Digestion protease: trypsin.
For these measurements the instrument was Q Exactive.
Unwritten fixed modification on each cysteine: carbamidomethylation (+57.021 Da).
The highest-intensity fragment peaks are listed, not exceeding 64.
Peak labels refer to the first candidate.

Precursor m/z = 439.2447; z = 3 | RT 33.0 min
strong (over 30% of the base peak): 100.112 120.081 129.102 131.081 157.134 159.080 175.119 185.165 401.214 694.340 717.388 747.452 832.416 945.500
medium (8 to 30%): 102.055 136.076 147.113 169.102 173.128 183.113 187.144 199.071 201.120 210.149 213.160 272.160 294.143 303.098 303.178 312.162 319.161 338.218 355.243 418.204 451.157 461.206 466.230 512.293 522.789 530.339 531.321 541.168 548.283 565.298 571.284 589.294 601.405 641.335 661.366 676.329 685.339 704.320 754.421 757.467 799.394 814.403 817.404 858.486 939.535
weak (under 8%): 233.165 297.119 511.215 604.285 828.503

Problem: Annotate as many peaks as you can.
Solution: 147.113 is y1 | 531.321 is y4 | 717.388 is y6 | 832.416 is y7 | 945.500 is y8 | 522.789 is y9²⁺ | 272.160 is b3 | 129.102 is y1-H2O | 814.403 is y7-H2O | 131.081 is a2 | 102.055 is imm E

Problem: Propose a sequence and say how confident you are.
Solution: SALVLDADRVEK (prob. 0.99)

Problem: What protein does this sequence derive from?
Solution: Large ribosomal subunit protein bL31c (LOC112290311, A0A2K1JL09, Physcomitrium patens), residues 158 to 169 (shared; other genes: 2).

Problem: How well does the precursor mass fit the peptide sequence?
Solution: From the calculated m/z, 439.2454, an error of -1.6 ppm follows.

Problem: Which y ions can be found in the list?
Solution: y1, y4, y6, y7, y8 and y9.